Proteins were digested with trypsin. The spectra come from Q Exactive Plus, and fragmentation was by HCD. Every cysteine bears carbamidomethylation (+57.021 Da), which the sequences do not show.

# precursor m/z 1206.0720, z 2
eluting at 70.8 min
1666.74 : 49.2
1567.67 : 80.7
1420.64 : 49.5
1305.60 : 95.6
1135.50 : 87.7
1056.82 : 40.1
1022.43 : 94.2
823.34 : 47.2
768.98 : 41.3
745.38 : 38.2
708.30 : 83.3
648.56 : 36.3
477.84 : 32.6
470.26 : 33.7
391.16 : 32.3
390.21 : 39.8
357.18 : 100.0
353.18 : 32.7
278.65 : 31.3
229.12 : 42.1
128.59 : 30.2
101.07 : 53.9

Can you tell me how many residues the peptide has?
The peptide is 21 residues long.

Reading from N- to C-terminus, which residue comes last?
Arginine (R).

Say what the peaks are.
390.21  y3
708.30  y6
823.34  y7
1022.43  y9
1135.50  y10
1305.60  y12
1420.64  y13
1567.67  y14
1666.74  y15
229.12  b2
357.18  b3
470.26  b4
745.38  b6
101.07  imm(Q)

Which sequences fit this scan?
VEQLFQVM[Oxidation]N[Deamidated]GILAQDSACSQR (0.99)